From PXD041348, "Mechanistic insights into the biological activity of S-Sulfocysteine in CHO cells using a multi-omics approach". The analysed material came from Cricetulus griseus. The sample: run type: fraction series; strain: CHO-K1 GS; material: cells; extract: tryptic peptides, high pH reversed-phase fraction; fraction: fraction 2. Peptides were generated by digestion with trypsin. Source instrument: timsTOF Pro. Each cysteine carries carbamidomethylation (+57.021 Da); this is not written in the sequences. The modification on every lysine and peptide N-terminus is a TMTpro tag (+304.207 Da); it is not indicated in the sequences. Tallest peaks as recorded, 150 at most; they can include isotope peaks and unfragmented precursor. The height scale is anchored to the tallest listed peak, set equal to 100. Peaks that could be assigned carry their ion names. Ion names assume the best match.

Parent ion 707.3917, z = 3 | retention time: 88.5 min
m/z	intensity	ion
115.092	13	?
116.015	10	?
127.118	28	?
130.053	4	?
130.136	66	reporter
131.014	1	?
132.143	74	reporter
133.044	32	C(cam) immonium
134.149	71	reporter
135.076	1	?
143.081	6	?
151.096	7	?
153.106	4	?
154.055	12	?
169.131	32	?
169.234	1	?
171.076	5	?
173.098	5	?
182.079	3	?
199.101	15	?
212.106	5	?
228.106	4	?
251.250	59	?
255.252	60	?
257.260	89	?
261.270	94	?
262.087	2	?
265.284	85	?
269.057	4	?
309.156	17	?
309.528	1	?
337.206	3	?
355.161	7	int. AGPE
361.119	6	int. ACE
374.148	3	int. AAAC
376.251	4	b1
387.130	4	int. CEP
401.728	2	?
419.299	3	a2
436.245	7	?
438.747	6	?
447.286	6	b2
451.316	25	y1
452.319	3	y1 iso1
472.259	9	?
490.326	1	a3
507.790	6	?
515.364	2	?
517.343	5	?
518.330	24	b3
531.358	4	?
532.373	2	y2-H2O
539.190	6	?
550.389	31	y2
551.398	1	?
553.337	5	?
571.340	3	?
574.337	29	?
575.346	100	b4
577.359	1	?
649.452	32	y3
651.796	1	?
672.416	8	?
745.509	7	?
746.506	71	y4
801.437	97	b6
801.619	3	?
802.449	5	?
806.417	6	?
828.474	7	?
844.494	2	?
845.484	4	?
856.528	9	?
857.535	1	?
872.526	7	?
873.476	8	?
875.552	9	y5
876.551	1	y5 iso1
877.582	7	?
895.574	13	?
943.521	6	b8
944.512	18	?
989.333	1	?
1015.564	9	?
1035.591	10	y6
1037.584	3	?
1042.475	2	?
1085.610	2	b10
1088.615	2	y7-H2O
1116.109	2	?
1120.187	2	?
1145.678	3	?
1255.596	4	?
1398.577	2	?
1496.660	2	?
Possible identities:
- AAAGPEAAAACEPVVK | 99%
Chemical formula: C80[13C]14H156N20[15N]4O28S
Precursor mass error: -2.8 ppm
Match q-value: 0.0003
Precursor neutral mass: 2119.153 Da
Specificity: one end was not made by the enzyme